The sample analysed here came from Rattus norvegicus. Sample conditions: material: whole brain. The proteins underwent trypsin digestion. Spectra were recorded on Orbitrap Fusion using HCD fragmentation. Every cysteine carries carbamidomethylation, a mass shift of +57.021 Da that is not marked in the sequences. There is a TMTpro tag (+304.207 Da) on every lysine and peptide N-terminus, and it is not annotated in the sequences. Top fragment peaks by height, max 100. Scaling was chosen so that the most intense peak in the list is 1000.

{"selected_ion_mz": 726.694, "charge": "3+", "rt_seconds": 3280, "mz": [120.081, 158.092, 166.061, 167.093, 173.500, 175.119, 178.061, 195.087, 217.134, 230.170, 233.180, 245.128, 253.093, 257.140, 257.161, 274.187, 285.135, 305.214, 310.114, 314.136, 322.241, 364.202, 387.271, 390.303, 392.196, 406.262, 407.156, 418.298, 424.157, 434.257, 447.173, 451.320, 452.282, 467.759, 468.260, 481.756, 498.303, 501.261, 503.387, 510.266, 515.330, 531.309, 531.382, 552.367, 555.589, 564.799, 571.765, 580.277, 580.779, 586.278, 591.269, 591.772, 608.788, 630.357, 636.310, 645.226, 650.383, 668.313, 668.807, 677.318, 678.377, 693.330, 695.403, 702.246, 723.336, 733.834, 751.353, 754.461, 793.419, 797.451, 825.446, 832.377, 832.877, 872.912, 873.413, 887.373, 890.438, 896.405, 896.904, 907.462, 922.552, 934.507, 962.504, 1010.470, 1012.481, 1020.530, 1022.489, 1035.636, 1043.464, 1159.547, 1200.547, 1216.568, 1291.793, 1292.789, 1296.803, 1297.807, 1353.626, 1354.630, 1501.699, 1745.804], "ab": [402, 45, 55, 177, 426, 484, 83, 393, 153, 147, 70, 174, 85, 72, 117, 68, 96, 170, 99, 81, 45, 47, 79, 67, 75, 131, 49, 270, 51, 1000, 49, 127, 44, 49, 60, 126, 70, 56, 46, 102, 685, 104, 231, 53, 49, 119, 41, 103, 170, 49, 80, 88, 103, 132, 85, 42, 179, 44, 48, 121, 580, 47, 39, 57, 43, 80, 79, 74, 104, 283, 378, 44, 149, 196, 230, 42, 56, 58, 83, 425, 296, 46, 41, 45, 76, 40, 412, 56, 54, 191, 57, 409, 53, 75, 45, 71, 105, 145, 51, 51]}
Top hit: EPFFHGHDNYDQLVR
How sure: 99%
Next best: none
PTMs: only the fixed ones | Bond coverage: 14 of 14 | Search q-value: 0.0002
Peak labels:
- imm(F), 120.08
- y(1)-NH3, 158.09
- int HG-CO, 167.09
- y(1), 175.12
- int HG, 195.09
- int PF-CO, 217.13
- int PF, 245.13
- int HD, 253.09
- int FH-CO, 257.14
- y(2)-NH3, 257.16
- y(2), 274.19
- int FH, 285.14
- intact tag, 305.21
- int GHD, 310.11
- y(3), 387.27
- int PFF, 392.20
- a(1), 406.26
- int YDQ, 407.16
- int GHDN, 424.16
- b(1), 434.26
- int HGHD, 447.17
- b(5)++, 481.76
- y(4)-NH3, 498.30
- b(6)-H2O++, 501.26
- b(6)++, 510.27
- y(4), 515.33
- b(2), 531.31
- y(9)-NH3++, 571.77
- y(9)++, 580.28
- int PFFHG, 586.28
- y(10)++, 608.79
- y(5), 630.36
- b(8)++, 636.31
- a(3), 650.38
- y(11)-H2O++, 668.31
- y(11)-NH3++, 668.81
- y(11)++, 677.32
- b(3), 678.38
- b(9)++, 693.33
- int PFFHGH, 723.34
- y(6), 793.42
- a(4), 797.45
- b(4), 825.45
- b(11)++, 832.38
- y(14)++, 872.91
- y(14)++ iso1, 873.41
- y(7)-NH3, 890.44
- b(12)++, 896.41
- b(12)++ iso1, 896.90
- y(7), 907.46
- a(5), 934.51
- b(5), 962.50
- y(8), 1022.49
- y(9), 1159.55
- y(10), 1216.57
- y(11), 1353.63
- y(11) iso1, 1354.63